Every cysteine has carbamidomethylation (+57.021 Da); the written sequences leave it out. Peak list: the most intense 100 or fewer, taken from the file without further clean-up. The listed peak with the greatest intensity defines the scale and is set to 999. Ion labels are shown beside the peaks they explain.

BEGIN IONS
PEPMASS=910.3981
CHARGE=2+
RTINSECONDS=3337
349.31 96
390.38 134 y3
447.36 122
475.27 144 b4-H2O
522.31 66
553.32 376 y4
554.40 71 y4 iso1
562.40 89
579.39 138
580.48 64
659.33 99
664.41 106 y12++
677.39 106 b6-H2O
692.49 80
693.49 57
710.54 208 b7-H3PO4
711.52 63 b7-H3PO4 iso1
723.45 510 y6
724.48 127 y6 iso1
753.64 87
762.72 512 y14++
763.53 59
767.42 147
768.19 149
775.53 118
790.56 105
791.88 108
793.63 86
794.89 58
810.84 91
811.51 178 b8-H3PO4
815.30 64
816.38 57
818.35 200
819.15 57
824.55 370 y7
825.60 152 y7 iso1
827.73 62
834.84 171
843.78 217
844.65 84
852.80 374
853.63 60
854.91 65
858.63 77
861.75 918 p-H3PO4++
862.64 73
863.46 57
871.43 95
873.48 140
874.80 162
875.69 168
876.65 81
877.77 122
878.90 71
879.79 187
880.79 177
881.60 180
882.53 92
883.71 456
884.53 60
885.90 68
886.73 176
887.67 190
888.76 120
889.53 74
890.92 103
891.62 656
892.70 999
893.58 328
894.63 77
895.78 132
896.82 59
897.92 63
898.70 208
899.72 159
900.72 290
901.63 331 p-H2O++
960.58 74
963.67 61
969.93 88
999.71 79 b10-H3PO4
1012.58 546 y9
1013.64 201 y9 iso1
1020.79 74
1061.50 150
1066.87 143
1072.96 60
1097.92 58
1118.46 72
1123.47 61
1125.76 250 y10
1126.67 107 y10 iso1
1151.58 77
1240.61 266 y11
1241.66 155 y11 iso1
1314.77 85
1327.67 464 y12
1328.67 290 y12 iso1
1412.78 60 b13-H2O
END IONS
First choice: ES(ph)PVSDLTSTGLYQDK
Chance of being right: 98%
Modifications: phosphorylation on S2
Taxon: Mus musculus
Stretches of unproven order: E1-S2, P3-V4, T8-S9, G11-L12, Q14-K16

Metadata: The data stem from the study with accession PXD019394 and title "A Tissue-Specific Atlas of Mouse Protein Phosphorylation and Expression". This sample is of Mus musculus origin. Experimental condition: run type: fraction series; material: brain; extract: whole proteome, in-gel tryptic digest; fraction: 2. Proteins were subjected to digestion with trypsin. Instrument = LTQ Orbitrap; fragmentation = CID. Expect fragment mass errors of up to 0.5 m/z.